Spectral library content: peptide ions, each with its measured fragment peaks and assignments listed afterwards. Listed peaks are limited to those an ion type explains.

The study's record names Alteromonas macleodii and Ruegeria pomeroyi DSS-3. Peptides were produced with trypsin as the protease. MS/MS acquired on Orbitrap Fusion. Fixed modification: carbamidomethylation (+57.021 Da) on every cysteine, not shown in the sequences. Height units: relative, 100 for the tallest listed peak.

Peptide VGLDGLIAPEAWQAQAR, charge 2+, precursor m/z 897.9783
171.11 6 internal GL
175.12 7 y(1)+
227.10 4 internal PE
270.18 5 b(3)+
284.20 6 internal GLI
286.14 19 internal GLD
298.14 5 internal APE
343.16 9 internal GLDG
374.21 3 y(3)+
385.21 11 b(4)+
399.22 7 internal LDGL
424.22 4 b(5)-H2O+
442.23 10 b(5)+
445.25 5 y(4)+
537.30 4 b(6)-H2O+
555.32 10 b(6)+
573.31 3 y(5)+
759.39 5 y(6)+
830.43 12 y(7)+
959.47 4 y(8)+
1039.50 4 y(9)-NH3+
1056.52 100 y(9)+
1110.53 4 y(10)-NH3+
1127.56 76 y(10)+
1240.64 43 y(11)+
1353.73 4 y(12)+
1410.75 7 y(13)+
1525.78 3 y(14)+
Assignment confidence: 0.99

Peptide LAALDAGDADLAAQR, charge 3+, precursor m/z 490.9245
157.13 28 a(2)+
158.09 11 y(1)-NH3+
159.08 11 internal DA-CO
175.12 49 y(1)+
185.13 35 b(2)+
187.07 15 internal DA
200.10 7 internal AQ
201.12 19 internal LD-CO
229.12 11 internal LD
244.09 10 internal DAG
256.17 27 b(3)+
286.15 10 y(2)-NH3+
300.16 21 internal ALD
303.18 14 y(2)+
357.19 7 y(3)-NH3+
359.12 8 internal DAGD
371.19 12 internal AALD
374.21 61 y(3)+
445.25 100 y(4)+
466.27 5 b(5)-H2O+
484.28 12 b(5)+
555.31 5 b(6)+
558.34 35 y(5)+
673.36 25 y(6)+
727.36 10 b(8)+
744.40 6 y(7)+
913.42 8 b(10)+
916.44 5 y(9)+
Assignment confidence: 0.99

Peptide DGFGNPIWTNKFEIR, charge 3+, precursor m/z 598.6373
159.09 39 W immonium
173.06 18 b(2)+
175.12 66 y(1)+
288.20 86 y(2)+
547.29 45 y(8)++
564.31 27 y(4)+
652.36 64 y(10)++
806.46 26 y(6)+
907.50 61 y(7)+
1093.58 100 y(8)+
Assignment confidence: 0.99

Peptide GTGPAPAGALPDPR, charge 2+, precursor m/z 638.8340
175.12 14 y(1)+
198.09 3 b(3)-H2O+
226.12 7 internal GPA
254.16 2 y(2)-H2O+
255.14 5 y(2)-NH3+
272.17 100 y(2)+
282.18 7 internal ALP
297.15 6 internal APAG
366.18 11 b(5)-H2O+
384.19 6 b(5)+
410.24 7 internal PAGAL
447.25 3 y(9)++
484.25 4 y(4)+
725.39 5 y(7)+
796.43 3 y(8)+
893.48 25 y(9)+
964.52 3 y(10)+
Assignment confidence: 0.99